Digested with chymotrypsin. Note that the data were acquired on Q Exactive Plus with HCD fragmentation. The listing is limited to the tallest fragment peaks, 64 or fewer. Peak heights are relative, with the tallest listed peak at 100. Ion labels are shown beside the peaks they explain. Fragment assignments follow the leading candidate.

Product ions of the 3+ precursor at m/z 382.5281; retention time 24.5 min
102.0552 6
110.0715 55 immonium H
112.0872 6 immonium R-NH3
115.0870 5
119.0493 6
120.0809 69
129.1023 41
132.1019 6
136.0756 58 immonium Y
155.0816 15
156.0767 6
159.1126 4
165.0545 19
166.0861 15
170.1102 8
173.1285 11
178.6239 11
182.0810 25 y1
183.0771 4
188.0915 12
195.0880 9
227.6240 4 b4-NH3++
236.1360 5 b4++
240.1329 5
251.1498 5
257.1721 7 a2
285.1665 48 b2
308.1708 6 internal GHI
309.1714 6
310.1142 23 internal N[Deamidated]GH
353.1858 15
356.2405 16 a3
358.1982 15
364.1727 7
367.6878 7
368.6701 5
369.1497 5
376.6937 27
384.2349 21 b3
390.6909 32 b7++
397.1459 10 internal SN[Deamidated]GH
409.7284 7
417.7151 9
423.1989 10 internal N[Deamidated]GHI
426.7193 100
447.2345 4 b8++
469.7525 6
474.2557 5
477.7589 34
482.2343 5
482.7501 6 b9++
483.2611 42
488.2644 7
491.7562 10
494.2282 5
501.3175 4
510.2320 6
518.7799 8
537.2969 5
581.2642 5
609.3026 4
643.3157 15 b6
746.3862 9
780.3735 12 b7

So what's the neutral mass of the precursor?
1144.562 Da = 3 × (m/z − 1.00728).

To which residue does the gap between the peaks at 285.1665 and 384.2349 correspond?
The difference is 99.0684, which corresponds to valine (V), residue mass 99.0684.

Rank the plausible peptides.
RQVSN[Deamidated]GHIAY
Posterior probability: 95%

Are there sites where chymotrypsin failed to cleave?
Missed sites: 0.

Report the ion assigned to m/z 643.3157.
That's b6 at m/z 643.3157, in other words the first 6 residues (RQVSNG), charge 1+.

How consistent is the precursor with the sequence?
Error in ppm: 0.0 (calculated m/z 382.5281).

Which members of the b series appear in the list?
b2, b3, b4, b6, b7, b8 and b9.